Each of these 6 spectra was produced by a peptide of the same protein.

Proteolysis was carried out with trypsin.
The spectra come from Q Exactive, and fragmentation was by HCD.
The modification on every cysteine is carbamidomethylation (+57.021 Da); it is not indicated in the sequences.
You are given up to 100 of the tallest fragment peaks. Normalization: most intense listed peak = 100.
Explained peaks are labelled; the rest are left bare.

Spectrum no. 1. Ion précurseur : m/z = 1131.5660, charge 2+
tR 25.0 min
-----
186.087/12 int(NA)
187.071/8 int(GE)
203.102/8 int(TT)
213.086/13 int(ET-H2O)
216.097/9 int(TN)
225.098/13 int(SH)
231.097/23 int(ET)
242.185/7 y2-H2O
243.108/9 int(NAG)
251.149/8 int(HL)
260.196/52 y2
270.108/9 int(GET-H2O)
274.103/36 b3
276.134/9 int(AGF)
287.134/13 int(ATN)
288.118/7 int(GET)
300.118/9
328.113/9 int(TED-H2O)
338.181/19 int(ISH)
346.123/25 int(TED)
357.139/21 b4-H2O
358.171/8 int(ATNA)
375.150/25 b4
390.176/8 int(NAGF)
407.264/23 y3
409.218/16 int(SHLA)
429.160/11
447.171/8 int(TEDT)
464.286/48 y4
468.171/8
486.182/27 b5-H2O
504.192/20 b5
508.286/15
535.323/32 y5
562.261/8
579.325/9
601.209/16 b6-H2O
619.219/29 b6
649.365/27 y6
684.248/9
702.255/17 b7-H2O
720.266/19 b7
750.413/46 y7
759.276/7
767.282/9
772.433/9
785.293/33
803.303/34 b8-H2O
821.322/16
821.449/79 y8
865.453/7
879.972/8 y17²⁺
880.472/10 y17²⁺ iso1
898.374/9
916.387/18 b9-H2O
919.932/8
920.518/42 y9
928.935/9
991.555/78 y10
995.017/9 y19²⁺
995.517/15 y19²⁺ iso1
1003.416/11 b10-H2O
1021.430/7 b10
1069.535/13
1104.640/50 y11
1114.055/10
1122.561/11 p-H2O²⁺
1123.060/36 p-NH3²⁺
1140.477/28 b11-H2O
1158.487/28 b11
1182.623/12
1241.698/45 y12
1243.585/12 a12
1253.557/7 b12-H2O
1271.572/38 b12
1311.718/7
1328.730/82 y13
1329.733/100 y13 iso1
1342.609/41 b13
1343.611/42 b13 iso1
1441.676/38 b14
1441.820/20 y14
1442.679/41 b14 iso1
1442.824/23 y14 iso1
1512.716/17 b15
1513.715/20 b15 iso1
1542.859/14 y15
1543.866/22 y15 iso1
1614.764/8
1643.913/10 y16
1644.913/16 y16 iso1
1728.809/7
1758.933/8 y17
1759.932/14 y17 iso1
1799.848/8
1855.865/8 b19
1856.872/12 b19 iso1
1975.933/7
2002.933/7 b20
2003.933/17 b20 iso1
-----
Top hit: SGETEDTTISHLAVATNAGFIK (confidence 0.99)

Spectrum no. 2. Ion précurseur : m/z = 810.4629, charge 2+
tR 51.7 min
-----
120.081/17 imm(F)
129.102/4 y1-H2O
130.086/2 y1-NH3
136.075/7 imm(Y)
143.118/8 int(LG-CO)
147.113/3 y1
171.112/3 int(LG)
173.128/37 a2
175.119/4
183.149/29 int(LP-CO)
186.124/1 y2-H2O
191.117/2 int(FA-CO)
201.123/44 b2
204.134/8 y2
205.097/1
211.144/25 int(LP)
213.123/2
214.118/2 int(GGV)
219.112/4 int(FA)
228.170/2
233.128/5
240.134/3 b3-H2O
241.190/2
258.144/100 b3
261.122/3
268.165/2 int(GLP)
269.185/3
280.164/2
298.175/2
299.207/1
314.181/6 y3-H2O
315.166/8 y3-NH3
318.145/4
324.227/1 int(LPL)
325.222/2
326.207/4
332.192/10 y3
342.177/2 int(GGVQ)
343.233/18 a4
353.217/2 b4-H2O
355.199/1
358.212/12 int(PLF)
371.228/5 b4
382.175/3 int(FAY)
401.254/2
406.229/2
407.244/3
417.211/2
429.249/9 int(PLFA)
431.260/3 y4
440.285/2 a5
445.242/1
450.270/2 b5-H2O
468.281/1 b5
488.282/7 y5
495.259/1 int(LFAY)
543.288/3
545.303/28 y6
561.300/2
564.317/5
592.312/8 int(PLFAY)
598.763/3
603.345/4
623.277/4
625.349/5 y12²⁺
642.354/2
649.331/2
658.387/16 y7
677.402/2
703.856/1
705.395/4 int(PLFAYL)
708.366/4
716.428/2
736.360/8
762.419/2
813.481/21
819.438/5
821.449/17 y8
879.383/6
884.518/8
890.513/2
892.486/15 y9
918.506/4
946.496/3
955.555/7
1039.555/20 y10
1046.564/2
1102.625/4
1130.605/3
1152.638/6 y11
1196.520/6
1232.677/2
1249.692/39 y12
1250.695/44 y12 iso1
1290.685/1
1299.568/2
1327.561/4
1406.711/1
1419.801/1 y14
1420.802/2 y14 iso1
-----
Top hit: SLGLPLFAYLGGVQGK (confidence 0.99)

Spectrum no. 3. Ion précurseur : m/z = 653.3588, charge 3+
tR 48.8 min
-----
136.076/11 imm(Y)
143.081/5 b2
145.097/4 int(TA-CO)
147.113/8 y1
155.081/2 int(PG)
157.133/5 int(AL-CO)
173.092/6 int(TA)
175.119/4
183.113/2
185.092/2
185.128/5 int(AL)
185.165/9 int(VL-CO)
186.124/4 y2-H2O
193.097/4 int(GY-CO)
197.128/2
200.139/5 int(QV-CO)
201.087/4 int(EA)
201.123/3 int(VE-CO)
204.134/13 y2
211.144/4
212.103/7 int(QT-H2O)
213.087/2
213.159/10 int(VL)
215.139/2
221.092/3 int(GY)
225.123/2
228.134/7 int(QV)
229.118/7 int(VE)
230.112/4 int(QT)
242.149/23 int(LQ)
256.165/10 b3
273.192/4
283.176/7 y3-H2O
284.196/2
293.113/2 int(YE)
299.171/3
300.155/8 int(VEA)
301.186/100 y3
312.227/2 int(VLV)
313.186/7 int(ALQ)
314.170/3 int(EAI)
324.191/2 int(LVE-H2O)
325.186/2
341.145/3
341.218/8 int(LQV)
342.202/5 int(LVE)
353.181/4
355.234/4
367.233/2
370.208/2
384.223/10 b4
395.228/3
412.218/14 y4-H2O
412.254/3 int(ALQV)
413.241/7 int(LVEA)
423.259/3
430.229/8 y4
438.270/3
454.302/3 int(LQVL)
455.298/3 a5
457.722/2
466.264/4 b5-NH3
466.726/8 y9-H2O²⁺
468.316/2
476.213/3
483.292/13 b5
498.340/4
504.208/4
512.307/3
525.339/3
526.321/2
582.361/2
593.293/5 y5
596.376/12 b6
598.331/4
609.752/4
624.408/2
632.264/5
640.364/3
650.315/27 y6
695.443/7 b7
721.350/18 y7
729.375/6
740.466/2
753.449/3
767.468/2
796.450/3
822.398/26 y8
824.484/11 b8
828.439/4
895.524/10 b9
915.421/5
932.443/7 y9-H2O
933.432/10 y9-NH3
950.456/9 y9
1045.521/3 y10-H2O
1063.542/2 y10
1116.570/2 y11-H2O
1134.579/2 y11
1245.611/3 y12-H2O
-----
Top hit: AALQVLVEAIQTAGYEPGK (confidence 0.99)

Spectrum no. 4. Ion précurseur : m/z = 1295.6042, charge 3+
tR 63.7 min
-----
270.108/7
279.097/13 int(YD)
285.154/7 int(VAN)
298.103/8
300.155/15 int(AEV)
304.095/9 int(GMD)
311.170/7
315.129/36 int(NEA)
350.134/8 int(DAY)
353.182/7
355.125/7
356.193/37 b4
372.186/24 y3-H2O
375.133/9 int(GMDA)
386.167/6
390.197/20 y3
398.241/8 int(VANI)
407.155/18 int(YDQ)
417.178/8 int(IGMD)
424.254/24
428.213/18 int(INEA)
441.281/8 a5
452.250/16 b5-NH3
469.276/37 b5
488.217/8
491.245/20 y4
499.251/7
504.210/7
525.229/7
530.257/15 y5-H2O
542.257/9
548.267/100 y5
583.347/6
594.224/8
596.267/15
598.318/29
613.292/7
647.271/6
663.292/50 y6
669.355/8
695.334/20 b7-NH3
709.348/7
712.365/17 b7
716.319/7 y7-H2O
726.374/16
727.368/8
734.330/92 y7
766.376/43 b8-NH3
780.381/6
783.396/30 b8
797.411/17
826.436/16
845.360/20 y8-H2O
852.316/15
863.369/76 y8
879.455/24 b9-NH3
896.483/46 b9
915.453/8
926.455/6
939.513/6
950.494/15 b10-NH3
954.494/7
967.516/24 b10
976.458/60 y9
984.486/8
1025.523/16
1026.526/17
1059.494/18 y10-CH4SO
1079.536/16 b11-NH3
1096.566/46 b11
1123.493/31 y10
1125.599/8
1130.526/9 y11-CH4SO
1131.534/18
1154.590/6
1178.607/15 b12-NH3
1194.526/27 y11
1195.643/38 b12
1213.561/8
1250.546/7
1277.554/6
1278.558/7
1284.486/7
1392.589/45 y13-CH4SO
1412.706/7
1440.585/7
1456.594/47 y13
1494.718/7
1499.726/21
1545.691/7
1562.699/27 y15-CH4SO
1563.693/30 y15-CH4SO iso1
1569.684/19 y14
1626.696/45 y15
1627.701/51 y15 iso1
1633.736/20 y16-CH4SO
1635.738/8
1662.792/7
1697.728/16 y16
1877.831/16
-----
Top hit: AVANINEALAEVVIGMDAYDQAGIDM[+15.9949]AM[+15.9949]IEADGTENK (confidence 0.99)

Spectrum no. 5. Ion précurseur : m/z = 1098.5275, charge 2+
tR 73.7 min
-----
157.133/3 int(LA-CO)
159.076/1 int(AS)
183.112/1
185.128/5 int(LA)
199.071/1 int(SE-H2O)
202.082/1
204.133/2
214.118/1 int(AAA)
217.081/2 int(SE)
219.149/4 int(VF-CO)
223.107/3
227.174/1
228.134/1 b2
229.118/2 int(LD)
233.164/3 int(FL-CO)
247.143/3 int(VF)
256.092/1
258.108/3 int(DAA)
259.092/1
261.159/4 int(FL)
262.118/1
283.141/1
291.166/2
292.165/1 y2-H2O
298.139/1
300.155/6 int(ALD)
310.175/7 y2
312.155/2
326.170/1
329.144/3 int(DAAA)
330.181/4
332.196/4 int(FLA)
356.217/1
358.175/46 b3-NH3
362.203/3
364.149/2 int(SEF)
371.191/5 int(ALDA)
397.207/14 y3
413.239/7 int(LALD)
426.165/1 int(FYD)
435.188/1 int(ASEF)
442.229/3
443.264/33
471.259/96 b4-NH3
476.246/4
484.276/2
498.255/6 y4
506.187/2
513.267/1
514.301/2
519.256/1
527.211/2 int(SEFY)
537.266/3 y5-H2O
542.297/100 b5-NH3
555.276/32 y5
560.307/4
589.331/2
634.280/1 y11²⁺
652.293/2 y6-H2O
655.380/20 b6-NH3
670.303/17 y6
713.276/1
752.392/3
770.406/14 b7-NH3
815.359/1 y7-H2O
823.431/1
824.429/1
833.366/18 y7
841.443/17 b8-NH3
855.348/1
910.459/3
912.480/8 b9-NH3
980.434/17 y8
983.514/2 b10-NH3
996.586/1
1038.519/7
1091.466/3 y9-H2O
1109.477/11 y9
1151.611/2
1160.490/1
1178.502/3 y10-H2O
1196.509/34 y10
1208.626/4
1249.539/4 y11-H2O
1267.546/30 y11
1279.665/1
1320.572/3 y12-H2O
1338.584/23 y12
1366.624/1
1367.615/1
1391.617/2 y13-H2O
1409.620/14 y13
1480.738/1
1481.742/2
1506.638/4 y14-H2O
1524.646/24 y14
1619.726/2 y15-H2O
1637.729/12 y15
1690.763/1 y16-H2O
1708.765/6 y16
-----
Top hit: QVFLALDAAASEFYDGTSYK (confidence 0.99)

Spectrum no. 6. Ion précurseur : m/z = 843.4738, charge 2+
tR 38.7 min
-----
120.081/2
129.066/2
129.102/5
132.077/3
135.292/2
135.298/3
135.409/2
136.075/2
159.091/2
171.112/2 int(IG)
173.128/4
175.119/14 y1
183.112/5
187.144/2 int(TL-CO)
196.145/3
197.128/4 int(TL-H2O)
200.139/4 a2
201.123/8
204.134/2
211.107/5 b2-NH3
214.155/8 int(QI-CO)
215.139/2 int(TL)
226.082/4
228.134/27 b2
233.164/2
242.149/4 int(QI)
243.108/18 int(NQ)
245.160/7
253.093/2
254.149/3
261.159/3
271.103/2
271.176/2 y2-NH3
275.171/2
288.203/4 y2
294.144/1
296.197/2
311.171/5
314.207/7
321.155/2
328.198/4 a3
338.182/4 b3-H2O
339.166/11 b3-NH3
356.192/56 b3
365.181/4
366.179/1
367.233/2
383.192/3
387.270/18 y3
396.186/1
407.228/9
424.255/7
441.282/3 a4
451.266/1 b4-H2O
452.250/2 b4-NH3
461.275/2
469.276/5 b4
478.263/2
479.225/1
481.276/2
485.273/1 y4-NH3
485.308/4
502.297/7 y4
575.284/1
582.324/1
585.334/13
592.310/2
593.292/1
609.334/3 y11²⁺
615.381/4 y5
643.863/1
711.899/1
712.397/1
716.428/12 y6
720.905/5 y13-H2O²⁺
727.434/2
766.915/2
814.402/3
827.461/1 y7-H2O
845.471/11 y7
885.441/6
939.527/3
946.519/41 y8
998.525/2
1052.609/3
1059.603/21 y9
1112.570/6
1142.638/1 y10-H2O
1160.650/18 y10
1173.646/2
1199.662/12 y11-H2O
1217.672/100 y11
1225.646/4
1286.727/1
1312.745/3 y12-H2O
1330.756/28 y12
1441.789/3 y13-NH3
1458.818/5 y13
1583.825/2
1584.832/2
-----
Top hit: LNQIGTLTETLDVIR (confidence 0.99)
Apparently also in the isolation window: TVLFINLANDPAIER/2 at m/z 843.46, with b2 201.123, b3 314.207, b4 461.275, y5 585.334, y7 814.402, y8 885.441, y9 998.525, y10 1112.570, y11 1225.646

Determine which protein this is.
Enolase (eno, B5Y9E0, Coprothermobacter proteolyticus).

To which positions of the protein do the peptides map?
AVANINEALAEVVIGMDAYDQAGIDMAMIEADGTENK (71-107), SLGLPLFAYLGGVQGK (129-144), AALQVLVEAIQTAGYEPGK (221-239), QVFLALDAAASEFYDGTSYK (240-259), LNQIGTLTETLDVIR (340-354), SGETEDTTISHLAVATNAGFIK (369-390).

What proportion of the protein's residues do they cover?
129 of 432 residues, which is 30%.